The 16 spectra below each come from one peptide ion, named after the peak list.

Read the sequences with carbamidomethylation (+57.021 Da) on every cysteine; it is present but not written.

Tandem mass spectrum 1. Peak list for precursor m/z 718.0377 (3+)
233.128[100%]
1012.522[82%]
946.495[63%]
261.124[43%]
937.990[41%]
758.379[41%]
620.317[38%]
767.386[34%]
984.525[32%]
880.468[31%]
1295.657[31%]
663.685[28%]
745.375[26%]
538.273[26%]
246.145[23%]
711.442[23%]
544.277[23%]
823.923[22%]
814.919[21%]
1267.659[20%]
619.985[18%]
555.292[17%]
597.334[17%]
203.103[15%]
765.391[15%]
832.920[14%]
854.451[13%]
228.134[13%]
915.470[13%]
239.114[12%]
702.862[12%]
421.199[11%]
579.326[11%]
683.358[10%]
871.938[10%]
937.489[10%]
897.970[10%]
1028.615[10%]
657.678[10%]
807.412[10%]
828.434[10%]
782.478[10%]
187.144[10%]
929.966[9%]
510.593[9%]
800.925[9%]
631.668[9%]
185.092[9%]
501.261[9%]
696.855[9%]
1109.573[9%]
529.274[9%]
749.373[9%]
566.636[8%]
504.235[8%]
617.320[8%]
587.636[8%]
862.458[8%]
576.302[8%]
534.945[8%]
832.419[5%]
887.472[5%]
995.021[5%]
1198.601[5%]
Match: YPPSGPTYRGPVPWHTINL
ID confidence: fairly confident, 90%
Elemental formula: C102H146N26O26; Protein's organism: Mus musculus
Interpreted peaks: {"y2-H2O": 228.13, "a2": 233.13, "y2": 246.15, "b2": 261.12, "int(PWH)": 421.20, "y5-H2O": 579.33, "y5": 597.33, "int(PVPWH)": 617.32, "y18+++": 663.69, "int(PWHTIN)": 749.37, "y15++": 854.45, "y7-H2O": 862.46, "y7": 880.47, "y16++": 897.97, "y17-H2O++": 937.49, "y17-NH3++": 937.99, "y17++": 946.50, "y18++": 995.02}

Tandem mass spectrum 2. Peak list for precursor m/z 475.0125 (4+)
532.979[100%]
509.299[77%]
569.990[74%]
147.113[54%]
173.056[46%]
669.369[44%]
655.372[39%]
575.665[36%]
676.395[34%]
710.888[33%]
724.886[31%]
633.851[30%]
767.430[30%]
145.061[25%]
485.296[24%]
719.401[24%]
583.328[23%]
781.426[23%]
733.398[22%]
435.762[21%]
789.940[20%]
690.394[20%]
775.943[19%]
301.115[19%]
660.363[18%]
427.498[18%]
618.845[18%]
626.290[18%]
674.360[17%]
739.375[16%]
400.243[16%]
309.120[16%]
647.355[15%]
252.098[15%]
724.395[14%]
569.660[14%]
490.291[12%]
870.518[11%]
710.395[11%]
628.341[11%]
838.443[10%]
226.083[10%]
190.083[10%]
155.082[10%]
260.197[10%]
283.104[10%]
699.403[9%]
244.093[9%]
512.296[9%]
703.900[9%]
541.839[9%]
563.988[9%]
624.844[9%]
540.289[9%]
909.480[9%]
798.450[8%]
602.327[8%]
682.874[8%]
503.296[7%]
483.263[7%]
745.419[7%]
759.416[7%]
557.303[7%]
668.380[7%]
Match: GDQAGTRELVAPRANTLK
ID confidence: confident, 99%
Elemental formula: C79H137N27O27; Protein's organism: Mus musculus
Interpreted peaks: {"a2": 145.06, "y1": 147.11, "b2": 173.06, "y2": 260.20, "b3-H2O": 283.10, "b3": 301.12, "y7++": 400.24, "y8++": 435.76, "y9++": 485.30, "y13+++": 490.29, "y14+++": 509.30, "y15+++": 532.98, "int(PRANT)": 540.29, "y10++": 541.84, "y16+++": 575.67, "y8": 870.52}

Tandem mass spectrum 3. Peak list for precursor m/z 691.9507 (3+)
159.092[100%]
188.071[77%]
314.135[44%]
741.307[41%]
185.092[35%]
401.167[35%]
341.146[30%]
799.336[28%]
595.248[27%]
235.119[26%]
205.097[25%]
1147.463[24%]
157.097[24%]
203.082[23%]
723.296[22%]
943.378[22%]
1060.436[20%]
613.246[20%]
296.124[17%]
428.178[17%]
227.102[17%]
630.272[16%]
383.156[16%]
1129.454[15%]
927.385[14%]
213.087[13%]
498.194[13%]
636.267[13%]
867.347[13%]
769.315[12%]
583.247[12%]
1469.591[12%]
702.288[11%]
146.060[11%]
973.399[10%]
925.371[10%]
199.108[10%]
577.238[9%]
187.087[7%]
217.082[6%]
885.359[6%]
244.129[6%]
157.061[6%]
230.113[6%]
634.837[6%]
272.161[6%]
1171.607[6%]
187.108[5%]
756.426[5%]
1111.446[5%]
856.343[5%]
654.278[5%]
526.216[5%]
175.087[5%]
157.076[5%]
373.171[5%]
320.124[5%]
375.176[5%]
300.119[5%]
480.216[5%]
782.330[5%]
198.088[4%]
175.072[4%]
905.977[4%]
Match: SPESPDQWSSSSPHSASDW
ID confidence: confident, 99%
Elemental formula: C88H120N24O35; Protein's organism: Mus musculus
Interpreted peaks: {"int(SS-H2O)": 157.06, "a2": 157.10, "W immonium": 159.09, "int(SS)": 175.07, "b2": 185.09, "y1-H2O": 187.09, "int(PE-CO)": 199.11, "y1": 205.10, "int(PD)": 213.09, "int(ES)": 217.08, "int(PE)": 227.10, "int(PH)": 235.12, "b3-H2O": 296.12, "int(SPD)": 300.12, "b3": 314.14, "y2": 320.12, "int(PDQ)": 341.15, "a4": 373.17, "b4-H2O": 383.16, "b4": 401.17, "int(SPDQ)": 428.18, "int(PESPD)": 526.22, "int(PHSASD)": 595.25, "b6": 613.25, "int(PESPDQ)": 654.28, "y6": 702.29, "b7-H2O": 723.30, "b7": 741.31, "y7": 799.34, "b8": 927.39, "y9": 973.40, "y10": 1060.44, "y11-H2O": 1129.45, "y11": 1147.46}

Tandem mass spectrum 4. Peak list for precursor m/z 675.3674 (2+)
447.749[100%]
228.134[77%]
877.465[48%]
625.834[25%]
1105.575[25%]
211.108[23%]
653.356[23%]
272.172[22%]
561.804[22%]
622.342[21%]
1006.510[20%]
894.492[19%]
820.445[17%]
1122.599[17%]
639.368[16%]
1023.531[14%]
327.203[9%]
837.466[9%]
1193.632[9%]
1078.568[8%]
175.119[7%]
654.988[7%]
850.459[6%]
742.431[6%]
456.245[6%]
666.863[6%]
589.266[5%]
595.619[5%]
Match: VQVEGPTPNRPR
ID confidence: confident, 99%
Elemental formula: C57H96N20O18; Protein's organism: Mus musculus
Interpreted peaks: {"y1": 175.12, "b2-NH3": 211.11, "b2": 228.13, "y2": 272.17, "b3": 327.20, "y8++": 447.75, "b4": 456.25, "y10++": 561.80, "y5-NH3": 622.34, "y11++": 625.83, "y5": 639.37, "y7-NH3": 820.45, "y7": 837.47, "y8-NH3": 877.47, "y8": 894.49, "y9-NH3": 1006.51, "y9": 1023.53, "b10": 1078.57, "y10-NH3": 1105.58, "y10": 1122.60}

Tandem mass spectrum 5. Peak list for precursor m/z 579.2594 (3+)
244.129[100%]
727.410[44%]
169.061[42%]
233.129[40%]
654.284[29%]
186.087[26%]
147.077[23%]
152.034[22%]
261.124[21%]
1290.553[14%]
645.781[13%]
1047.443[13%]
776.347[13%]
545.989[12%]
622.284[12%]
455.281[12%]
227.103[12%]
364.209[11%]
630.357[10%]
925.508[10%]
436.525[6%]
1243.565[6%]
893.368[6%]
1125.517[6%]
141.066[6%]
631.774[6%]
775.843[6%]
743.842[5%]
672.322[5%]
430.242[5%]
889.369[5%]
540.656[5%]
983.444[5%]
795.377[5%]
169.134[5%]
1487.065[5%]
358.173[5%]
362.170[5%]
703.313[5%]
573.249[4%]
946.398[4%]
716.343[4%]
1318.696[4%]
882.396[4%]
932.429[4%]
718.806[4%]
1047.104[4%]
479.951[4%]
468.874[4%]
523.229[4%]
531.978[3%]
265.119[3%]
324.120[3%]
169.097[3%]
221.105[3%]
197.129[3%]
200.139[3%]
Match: GQPYTGPAAHHM[Oxidation]NNPQ
ID confidence: fairly confident, 90%
Elemental formula: C73H106N24O24S; Protein's organism: Mus musculus
Interpreted peaks: {"y1": 147.08, "b2-NH3": 169.06, "b2": 186.09, "y2-NH3": 227.10, "y2": 244.13, "y3": 358.17, "int(PYT)": 362.17, "p-H2O+++": 573.25, "y12++": 645.78, "y13-NH3++": 718.81, "y14-CH4SO++": 743.84, "y14++": 775.84, "y7": 893.37, "y11-CH4SO": 1125.52, "y12": 1290.55}

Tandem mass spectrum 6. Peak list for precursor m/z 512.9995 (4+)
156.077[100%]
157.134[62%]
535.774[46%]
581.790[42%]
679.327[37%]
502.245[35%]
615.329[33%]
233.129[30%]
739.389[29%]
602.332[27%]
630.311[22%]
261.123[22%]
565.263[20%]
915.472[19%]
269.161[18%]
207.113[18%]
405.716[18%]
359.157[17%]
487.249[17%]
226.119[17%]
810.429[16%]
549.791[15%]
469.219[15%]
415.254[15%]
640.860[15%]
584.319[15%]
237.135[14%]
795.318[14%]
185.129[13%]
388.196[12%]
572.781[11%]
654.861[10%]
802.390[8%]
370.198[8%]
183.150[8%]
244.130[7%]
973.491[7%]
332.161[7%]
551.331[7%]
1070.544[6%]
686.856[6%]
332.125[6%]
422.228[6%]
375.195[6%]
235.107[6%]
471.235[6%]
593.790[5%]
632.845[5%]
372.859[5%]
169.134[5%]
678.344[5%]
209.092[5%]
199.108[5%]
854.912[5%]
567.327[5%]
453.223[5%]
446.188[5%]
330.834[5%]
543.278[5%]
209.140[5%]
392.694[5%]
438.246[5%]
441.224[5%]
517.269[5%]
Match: ALDKDSFSDPYAHVSFLH
ID confidence: confident, 99%
Elemental formula: C94H133N23O29; Protein's organism: Mus musculus
Interpreted peaks: {"y1": 156.08, "a2": 157.13, "b2": 185.13, "int(SF-CO)": 207.11, "int(HV-CO)": 209.14, "int(PY-CO)": 233.13, "int(SF)": 235.11, "int(HV)": 237.14, "int(DK)": 244.13, "int(PY)": 261.12, "y2": 269.16, "int(PYA)": 332.16, "int(DKD)": 359.16, "y6++": 370.20, "y7++": 405.72, "int(DKDS)": 446.19, "int(PYAH)": 469.22, "int(YAHV)": 471.24, "y8++": 487.25, "y9++": 535.77, "b5": 543.28, "y5-H2O": 584.32, "y5": 602.33, "b6": 630.31, "y6": 739.39, "y7": 810.43, "y8": 973.49, "y9": 1070.54}

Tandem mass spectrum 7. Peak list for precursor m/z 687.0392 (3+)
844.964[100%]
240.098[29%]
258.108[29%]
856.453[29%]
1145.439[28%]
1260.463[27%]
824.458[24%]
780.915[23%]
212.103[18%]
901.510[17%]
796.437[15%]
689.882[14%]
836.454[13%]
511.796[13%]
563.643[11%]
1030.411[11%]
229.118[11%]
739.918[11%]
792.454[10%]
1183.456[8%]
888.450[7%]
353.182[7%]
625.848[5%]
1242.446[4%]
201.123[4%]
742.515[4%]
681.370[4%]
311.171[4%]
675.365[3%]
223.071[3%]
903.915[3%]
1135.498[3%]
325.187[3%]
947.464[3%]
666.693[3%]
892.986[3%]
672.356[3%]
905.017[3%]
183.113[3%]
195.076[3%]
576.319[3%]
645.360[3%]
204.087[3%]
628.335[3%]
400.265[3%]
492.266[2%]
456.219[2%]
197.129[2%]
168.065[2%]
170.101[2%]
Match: EQLPNVQVEGPTPNRPRK
ID confidence: fairly confident, 90%
Elemental formula: C88H147N29O28; Protein's organism: Mus musculus
Interpreted peaks: {"int(VE-CO)": 201.12, "int(PN)": 212.10, "int(VE)": 229.12, "b2-H2O": 240.10, "b2": 258.11, "int(PNV)": 311.17, "int(LPN)": 325.19, "b3-H2O": 353.18, "y3": 400.27, "y9++": 511.80, "y15+++": 563.64, "y10++": 576.32, "y11++": 625.85, "y12++": 689.88, "y14++": 796.44, "y15-NH3++": 836.45, "y15++": 844.96, "y16-NH3++": 892.99, "y16++": 901.51}

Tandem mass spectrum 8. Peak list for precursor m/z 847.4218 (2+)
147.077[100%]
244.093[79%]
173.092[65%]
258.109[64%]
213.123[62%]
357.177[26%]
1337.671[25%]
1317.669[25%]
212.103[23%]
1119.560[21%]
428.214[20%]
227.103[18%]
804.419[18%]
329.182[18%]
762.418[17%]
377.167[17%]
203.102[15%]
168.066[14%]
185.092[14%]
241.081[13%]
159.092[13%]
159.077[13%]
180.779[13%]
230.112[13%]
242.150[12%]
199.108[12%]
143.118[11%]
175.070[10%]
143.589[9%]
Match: DAGLAFKTSQGLQTEQ
ID confidence: fairly confident, 90%
Elemental formula: C72H116N20O27; Protein's organism: Mus musculus
Interpreted peaks: {"y1": 147.08, "a2": 159.08, "int(QT-H2O)": 212.10, "int(QT)": 230.11, "int(LQ)": 242.15, "b3": 244.09, "y2-H2O": 258.11, "a4": 329.18, "b4": 357.18, "y3": 377.17, "b5": 428.21, "b8": 804.42, "y10": 1119.56, "b13": 1317.67, "y12": 1337.67}

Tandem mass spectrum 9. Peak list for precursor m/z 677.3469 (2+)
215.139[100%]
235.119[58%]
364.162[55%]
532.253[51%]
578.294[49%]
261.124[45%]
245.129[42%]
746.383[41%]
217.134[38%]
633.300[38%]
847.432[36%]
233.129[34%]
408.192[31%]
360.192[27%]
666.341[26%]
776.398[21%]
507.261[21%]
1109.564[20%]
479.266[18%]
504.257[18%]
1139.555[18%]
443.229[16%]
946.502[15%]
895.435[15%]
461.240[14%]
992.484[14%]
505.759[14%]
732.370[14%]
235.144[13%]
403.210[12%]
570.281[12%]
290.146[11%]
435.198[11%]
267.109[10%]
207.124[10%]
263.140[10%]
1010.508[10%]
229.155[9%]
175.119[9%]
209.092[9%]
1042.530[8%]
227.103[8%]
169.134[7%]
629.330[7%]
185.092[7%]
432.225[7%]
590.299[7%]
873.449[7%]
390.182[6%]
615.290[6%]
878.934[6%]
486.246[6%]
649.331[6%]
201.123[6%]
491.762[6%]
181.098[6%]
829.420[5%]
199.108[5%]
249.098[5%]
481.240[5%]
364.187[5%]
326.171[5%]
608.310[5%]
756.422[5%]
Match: FPYVTPAPHEPV
ID confidence: confident, 99%
Elemental formula: C66H92N14O17; Protein's organism: Mus musculus
Interpreted peaks: {"int(TP-H2O)": 181.10, "int(TP)": 199.11, "int(VT)": 201.12, "int(PH-CO)": 207.12, "int(EP-H2O)": 209.09, "y2": 215.14, "a2": 217.13, "int(EP)": 227.10, "int(PY-CO)": 233.13, "int(PH)": 235.12, "int(YV-CO)": 235.14, "b2": 245.13, "int(HE-H2O)": 249.10, "int(PY)": 261.12, "int(YV)": 263.14, "int(HE)": 267.11, "y3-H2O": 326.17, "int(PYV)": 360.19, "int(PHE)": 364.16, "int(YVT)": 364.19, "b3-H2O": 390.18, "int(PAPH)": 403.21, "b3": 408.19, "int(APHE)": 435.20, "int(PYVT)": 461.24, "a4": 479.27, "y4": 481.24, "b9++": 505.76, "b4": 507.26, "int(PAPHE)": 532.25, "b10++": 570.28, "y5": 578.29, "b5-H2O": 590.30, "b5": 608.31, "int(PYVTPA)": 629.33, "y6": 649.33, "y7": 746.38, "b7": 776.40, "y8-H2O": 829.42, "y8": 847.43, "b8": 873.45, "y9": 946.50, "b9": 1010.51, "y10": 1109.56, "b10": 1139.56}

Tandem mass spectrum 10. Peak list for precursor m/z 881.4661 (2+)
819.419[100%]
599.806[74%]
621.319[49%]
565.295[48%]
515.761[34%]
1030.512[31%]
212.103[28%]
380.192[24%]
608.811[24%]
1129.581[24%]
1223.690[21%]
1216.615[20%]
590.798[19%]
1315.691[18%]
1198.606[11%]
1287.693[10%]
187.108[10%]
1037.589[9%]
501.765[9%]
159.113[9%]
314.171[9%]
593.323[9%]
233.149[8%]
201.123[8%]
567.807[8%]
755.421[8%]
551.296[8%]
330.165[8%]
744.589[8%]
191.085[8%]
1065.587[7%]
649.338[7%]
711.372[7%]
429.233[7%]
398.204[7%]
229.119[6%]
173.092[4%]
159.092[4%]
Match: M[Oxidation]AFRVPTPNVSVVDLT
ID confidence: fairly confident, 90%
Elemental formula: C78H128N20O24S
Interpreted peaks: {"int(VS-CO)": 159.11, "int(VS)": 187.11, "a2": 191.09, "int(DL-CO)": 201.12, "int(PN)": 212.10, "int(DL)": 229.12, "y2": 233.15, "int(VVD)": 314.17, "y3-H2O": 330.17, "int(PNVS)": 398.20, "y4-H2O": 429.23, "b9++": 515.76, "b10++": 565.30, "a5": 593.32, "b11-H2O++": 599.81, "b11++": 608.81, "b5": 621.32, "b12-H2O++": 649.34, "b7-CH4SO": 755.42, "b7": 819.42, "b9": 1030.51, "b10-CH4SO": 1065.59, "b10": 1129.58, "b11-H2O": 1198.61, "b11": 1216.62, "a12": 1287.69, "b12": 1315.69}

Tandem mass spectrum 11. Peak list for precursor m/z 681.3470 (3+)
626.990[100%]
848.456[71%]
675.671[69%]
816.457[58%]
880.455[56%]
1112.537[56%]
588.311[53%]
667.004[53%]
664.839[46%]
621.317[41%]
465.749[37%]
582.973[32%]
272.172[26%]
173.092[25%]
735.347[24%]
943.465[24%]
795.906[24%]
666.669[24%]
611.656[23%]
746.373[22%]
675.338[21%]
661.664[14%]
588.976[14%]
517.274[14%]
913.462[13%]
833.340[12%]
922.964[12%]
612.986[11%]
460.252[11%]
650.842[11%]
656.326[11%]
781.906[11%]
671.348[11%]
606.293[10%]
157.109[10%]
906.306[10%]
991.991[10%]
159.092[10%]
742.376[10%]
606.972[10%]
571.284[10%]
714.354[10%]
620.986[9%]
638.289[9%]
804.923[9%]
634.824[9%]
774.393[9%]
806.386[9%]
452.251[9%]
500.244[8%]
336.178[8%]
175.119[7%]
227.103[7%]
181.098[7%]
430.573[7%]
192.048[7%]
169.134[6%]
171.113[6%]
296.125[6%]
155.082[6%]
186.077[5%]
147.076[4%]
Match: RTTTWQRPTAEYVRNY
ID confidence: confident, 98%
Elemental formula: C90H136N28O27; Protein's organism: Mus musculus
Interpreted peaks: {"W immonium": 159.09, "y2": 296.13, "b4": 460.25, "b7++": 465.75, "y10++": 634.82, "b11-NH3++": 656.33, "b11++": 664.84, "p-H2O+++": 675.34, "p-NH3+++": 675.67, "y5": 714.35, "b12++": 746.37, "b6": 774.39, "b13++": 795.91, "b7-NH3": 913.46, "y15++": 943.47, "y9": 1112.54}

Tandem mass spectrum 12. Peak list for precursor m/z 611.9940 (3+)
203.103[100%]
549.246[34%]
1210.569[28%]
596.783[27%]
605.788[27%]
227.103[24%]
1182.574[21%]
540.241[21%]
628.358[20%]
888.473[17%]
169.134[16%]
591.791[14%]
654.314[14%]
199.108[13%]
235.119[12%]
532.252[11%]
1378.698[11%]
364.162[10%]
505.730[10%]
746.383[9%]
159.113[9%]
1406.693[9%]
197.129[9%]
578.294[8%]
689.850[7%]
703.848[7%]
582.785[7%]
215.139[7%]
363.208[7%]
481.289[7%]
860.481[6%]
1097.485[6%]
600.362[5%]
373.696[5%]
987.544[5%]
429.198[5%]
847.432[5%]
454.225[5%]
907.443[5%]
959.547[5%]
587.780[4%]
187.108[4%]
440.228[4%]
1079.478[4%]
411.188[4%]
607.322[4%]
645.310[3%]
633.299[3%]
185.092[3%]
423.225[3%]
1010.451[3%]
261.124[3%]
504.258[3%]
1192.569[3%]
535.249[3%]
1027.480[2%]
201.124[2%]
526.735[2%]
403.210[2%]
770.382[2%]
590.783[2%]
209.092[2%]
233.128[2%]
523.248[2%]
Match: RPVQFPYVTPAPHEPV
ID confidence: fairly confident, 90%
Elemental formula: C87H128N22O22; Protein's organism: Mus musculus
Interpreted peaks: {"y2-H2O": 197.13, "y2": 215.14, "b6++": 363.21, "y7++": 373.70, "b4": 481.29, "y5": 578.29, "a5": 600.36, "b5": 628.36, "y7": 746.38, "y8": 847.43, "a7": 860.48, "b7": 888.47, "a8": 959.55, "b8": 987.54}

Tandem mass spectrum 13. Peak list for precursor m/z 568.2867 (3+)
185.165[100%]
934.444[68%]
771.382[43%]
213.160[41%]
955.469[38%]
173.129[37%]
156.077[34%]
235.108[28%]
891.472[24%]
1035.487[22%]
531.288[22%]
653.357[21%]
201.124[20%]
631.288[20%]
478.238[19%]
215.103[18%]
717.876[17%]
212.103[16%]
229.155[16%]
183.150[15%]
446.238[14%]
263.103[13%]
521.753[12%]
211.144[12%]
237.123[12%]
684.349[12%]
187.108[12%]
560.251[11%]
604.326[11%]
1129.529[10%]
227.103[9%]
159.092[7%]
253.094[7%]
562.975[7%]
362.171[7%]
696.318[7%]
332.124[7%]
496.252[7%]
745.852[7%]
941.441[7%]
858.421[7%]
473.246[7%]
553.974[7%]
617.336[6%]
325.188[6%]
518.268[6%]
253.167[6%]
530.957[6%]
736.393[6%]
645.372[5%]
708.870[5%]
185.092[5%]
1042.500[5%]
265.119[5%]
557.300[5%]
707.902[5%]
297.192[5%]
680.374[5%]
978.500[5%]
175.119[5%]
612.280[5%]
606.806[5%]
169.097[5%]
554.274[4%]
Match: VIVDFSSPNIAKEM[Oxidation]H
ID confidence: confident, 99%
Elemental formula: C75H119N19O24S; Protein's organism: Mus musculus
Interpreted peaks: {"y1": 156.08, "a2": 185.17, "b2": 213.16, "int(PNI)": 325.19, "int(VDF)": 362.17, "y8-CH4SO++": 446.24, "y8++": 478.24, "y4-CH4SO": 496.25, "y9++": 521.75, "y4": 560.25, "y5": 631.29, "y6-CH4SO": 680.37, "y12++": 696.32, "y13++": 745.85, "y7": 858.42, "y8-CH4SO": 891.47, "y8": 955.47, "y9-CH4SO": 978.50, "y9": 1042.50, "y10": 1129.53}

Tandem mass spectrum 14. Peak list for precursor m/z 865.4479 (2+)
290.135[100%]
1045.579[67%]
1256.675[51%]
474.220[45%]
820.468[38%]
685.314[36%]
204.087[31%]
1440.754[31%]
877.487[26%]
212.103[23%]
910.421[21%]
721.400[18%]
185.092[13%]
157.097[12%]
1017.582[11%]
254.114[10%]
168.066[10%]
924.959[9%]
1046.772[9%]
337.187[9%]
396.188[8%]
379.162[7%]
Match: KPPAAAGGAVGPAPNPSPSS
ID confidence: fairly confident, 90%
Elemental formula: C75H120N22O25; Protein's organism: Mus musculus
Interpreted peaks: {"int(VG)": 157.10, "int(PS)": 185.09, "int(PN)": 212.10, "y3": 290.14, "int(PPAA)": 337.19, "int(PNPS)": 396.19, "y5": 474.22, "y7": 685.31, "b9": 721.40, "b10": 820.47, "b11": 877.49, "y10": 910.42, "a13": 1017.58, "b13": 1045.58, "b15": 1256.68, "b17": 1440.75}

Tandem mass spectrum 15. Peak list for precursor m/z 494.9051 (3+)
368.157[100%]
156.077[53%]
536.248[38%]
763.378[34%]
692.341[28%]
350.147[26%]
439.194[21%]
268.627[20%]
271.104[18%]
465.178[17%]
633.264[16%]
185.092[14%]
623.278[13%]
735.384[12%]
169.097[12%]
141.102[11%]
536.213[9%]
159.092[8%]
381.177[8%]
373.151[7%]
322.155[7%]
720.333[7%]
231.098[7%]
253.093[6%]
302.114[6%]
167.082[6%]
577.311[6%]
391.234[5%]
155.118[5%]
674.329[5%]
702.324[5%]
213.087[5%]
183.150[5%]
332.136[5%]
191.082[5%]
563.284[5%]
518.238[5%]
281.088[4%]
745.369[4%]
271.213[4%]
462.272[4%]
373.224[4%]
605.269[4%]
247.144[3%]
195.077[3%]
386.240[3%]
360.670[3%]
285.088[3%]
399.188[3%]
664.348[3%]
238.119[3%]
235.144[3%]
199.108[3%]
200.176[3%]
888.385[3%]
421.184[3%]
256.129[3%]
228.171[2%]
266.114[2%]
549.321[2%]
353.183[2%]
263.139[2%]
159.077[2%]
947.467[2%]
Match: KVYWDAPSPAPDH
ID confidence: confident, 99%
Elemental formula: C69H95N17O20; Protein's organism: Mus musculus
Interpreted peaks: {"int(AP-CO)": 141.10, "y1": 156.08, "W immonium": 159.09, "int(PS-H2O)": 167.08, "int(AP)": 169.10, "int(PS)": 185.09, "a2": 200.18, "int(PD)": 213.09, "b2": 228.17, "int(VY-CO)": 235.14, "int(APS-H2O)": 238.12, "y2-H2O": 253.09, "int(APS)": 256.13, "int(VY)": 263.14, "y5++": 268.63, "y2": 271.10, "int(WD)": 302.11, "y3-H2O": 350.15, "int(APSP)": 353.18, "y7++": 360.67, "y3": 368.16, "int(WDA)": 373.15, "b3-H2O": 373.22, "int(PAPD)": 381.18, "b3": 391.23, "y4-H2O": 421.18, "y4": 439.19, "int(YWD)": 465.18, "y5-H2O": 518.24, "int(YWDA)": 536.21, "y5": 536.25, "a4": 549.32, "b4": 577.31, "y6-H2O": 605.27, "y6": 623.28, "a5": 664.35, "b5-H2O": 674.33, "b5": 692.34, "y7-H2O": 702.32, "y7": 720.33, "a6": 735.38, "b6-H2O": 745.37, "b6": 763.38, "y9-H2O": 888.39, "b8": 947.47}

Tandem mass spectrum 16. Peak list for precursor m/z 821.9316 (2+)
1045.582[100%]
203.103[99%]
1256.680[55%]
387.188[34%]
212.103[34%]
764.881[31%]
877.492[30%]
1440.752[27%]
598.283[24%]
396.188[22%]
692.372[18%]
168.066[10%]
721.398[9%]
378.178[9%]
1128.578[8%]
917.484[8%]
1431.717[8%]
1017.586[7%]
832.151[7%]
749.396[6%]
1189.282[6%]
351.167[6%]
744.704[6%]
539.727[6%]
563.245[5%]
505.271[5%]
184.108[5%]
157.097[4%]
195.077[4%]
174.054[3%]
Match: KPPAAAGGAVGPAPNPSPS
ID confidence: fairly confident, 90%
Elemental formula: C72H115N21O23; Protein's organism: Mus musculus
Interpreted peaks: {"int(VG)": 157.10, "int(PN-CO)": 184.11, "y2": 203.10, "int(PN)": 212.10, "y4": 387.19, "int(PNPS)": 396.19, "y6": 598.28, "b9": 721.40, "b11": 877.49, "a13": 1017.59, "b13": 1045.58, "b15": 1256.68, "b17": 1440.75}

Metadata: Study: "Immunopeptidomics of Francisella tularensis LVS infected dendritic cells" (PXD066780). Which protease was used? None; the peptides were measured undigested. The peptides were measured on Q Exactive.